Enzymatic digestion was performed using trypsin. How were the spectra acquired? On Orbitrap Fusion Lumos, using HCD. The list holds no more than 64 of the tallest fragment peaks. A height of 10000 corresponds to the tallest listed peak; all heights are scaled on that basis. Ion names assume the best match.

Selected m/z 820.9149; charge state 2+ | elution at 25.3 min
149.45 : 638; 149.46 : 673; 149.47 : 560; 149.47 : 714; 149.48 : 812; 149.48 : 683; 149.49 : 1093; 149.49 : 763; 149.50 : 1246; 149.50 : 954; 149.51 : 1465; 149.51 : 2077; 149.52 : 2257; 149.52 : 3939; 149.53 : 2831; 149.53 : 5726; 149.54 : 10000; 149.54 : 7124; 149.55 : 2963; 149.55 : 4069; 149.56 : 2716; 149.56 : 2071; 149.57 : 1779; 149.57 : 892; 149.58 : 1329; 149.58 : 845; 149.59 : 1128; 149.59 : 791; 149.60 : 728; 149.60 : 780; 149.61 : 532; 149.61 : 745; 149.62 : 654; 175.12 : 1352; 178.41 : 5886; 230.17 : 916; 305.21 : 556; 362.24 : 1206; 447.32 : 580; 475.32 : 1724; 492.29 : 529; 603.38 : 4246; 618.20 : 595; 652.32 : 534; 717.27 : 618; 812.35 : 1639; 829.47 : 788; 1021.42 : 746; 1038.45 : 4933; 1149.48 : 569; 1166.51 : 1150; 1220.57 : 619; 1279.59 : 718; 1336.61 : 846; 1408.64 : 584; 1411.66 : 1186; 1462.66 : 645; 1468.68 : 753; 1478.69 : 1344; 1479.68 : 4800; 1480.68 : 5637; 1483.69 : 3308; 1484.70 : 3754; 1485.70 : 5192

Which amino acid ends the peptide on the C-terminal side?
The residue is arginine (R).

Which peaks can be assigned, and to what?
175.12 y1
492.29 y4
652.32 y5
812.35 y6
1038.45 y8
1166.51 y9
1279.59 y10
362.24 b1
475.32 b2
603.38 b3
829.47 b5
1220.57 b8
1021.42 y8-NH3
1149.48 y9-NH3
447.32 a2
305.21 cleaved tag

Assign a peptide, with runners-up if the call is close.
  [+304.2071]-GLQPEC[+57.0215]C[+57.0215]AVFR (very strong, 99%)

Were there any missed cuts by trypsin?
No site was missed.

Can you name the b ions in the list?
b1, b2, b3, b5 and b8.

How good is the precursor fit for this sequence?
m/z (calc) = 820.9140; error = +1.1 ppm.

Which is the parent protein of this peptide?
RAF proto-oncogene serine/threonine-protein kinase (RAF1, P04049), residues 90 to 100.